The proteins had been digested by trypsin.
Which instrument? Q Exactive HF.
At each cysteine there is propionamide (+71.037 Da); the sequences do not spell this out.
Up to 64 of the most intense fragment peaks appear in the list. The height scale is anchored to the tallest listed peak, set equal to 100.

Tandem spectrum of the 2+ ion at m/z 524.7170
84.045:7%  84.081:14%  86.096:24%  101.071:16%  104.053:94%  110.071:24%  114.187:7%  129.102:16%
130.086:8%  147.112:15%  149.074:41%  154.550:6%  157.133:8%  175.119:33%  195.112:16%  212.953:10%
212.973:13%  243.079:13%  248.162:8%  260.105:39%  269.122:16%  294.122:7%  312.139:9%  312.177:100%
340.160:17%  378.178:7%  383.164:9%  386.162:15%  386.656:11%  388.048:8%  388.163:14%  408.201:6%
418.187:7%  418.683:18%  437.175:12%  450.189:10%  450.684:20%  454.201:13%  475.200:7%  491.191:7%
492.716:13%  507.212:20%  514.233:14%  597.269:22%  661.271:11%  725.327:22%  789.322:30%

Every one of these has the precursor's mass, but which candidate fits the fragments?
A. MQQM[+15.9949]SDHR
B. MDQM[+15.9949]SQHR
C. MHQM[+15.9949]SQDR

A: MQQM[+15.9949]SDHR.

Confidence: 99%
Assigned peaks: 84.05: immonium Q-NH3 | 101.07: immonium Q | 104.05: immonium M | 110.07: immonium H | 175.12: y1+ | 243.08: b2-NH3+ | 260.11: b2+ | 312.18: y2+ | 386.16: y6-H2O++ | 386.66: y6-NH3++ | 388.16: b3+ | 450.19: y7-H2O++ | 450.68: y7-NH3++ | 491.19: internal QQM[+15.9949]S | 492.72: precursor-CH4SO++ | 514.23: y4+ | 597.27: y5-CH4SO+ | 661.27: y5+ | 725.33: y6-CH4SO+ | 789.32: y6+